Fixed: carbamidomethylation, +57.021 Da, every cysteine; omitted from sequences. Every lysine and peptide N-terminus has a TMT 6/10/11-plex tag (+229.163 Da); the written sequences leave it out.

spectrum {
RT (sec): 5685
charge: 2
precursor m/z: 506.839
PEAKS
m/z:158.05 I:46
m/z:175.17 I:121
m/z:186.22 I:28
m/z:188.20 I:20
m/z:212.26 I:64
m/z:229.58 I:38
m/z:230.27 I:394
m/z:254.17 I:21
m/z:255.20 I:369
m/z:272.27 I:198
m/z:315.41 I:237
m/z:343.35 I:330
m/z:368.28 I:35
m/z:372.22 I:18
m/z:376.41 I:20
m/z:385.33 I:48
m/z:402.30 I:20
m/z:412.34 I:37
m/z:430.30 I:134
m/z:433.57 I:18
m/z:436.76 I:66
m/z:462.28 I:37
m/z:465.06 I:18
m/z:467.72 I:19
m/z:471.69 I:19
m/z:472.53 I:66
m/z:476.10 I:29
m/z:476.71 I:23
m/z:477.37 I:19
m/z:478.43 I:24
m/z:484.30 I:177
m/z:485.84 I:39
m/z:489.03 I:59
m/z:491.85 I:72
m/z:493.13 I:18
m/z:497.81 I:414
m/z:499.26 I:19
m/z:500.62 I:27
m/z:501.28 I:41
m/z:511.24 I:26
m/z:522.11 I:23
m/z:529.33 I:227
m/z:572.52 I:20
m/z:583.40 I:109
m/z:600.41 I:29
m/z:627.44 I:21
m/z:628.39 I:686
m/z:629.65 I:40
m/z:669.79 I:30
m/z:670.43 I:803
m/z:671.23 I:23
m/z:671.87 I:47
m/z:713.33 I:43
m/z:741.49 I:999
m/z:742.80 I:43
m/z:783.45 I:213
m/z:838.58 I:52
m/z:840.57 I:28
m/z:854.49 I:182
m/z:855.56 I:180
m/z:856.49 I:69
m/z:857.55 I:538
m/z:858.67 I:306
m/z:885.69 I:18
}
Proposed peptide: ISVVIPR [very likely, 95%]
Modifications: only the fixed ones | Chemical formula: C44[13C]4H86N11[15N]O11 | Monoisotopic mass: 1011.6644 Da | Intensity explained: 63% | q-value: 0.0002
Peak labels: 158.05 (y1-NH3), 175.17 (y1), 254.17 (y2-H2O), 255.20 (y2-NH3), 272.27 (y2), 315.41 (a1), 343.35 (b1), 368.28 (y3-NH3), 385.33 (y3), 402.30 (a2), 412.34 (b2-H2O), 430.30 (b2), 484.30 (y4), 497.81 (precursor-H2O²⁺), 501.28 (a3), 529.33 (b3), 583.40 (y5), 600.41 (a4), 628.39 (b4), 670.43 (y6), 741.49 (b5), 838.58 (b6)

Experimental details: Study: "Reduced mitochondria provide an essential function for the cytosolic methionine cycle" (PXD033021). The sample is from Paratrimastix pyriformis. Conditions of this sample: material: cells; tmt channels: differential centrifugation subcellular fractions (LOPIT). Digested with trypsin. MS instrument: Orbitrap Fusion | fragmentation: CID. Expect fragment mass errors of up to 0.5 m/z.